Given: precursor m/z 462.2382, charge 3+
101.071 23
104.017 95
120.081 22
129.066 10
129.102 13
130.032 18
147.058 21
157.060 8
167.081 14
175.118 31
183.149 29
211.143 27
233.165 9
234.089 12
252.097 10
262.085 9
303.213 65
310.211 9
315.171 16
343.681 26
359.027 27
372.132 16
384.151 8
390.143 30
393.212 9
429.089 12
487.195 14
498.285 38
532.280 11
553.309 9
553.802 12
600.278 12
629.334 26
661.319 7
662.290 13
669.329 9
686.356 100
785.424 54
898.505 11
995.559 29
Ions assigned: y1 at 175.12; y2 at 303.21; y4 at 532.28; y5 at 629.33; y5²⁺ at 315.17; y6 at 686.36; y6²⁺ at 343.68; y7 at 785.42; y7²⁺ at 393.21; y8 at 898.51; y9 at 995.56; y9²⁺ at 498.29; b2 at 262.09; b3 at 390.14; b4 at 487.20; b5 at 600.28; y6-NH3 at 669.33; y10-H2O²⁺ at 553.31; y10-NH3²⁺ at 553.80; b3-H2O at 372.13; a1 at 147.06; a2 at 234.09; internal PL-CO at 183.15; internal PL at 211.14; internal PLV at 310.21; internal GPND at 384.15; Imm-Q at 101.07
Likeliest peptide: C[Propionamide]SQPLVGPNDKR
Reliability: 75%
Alternatives: another sequence or form, probability 25%
Neutral mass: 1383.693 Da

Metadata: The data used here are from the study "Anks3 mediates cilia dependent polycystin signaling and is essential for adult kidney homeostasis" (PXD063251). Organism of origin: Mus musculus. Conditions of this sample: strain: Pkd1 flox/flox; Pax8rtTA; TetOCre; material: primary kidney cell culture; extract: anti-Anks3 immunoprecipitate, 75 kDa gel band. Proteins were cut into peptides with trypsin. The mass spectrometer used for acquisition was Q Exactive Plus.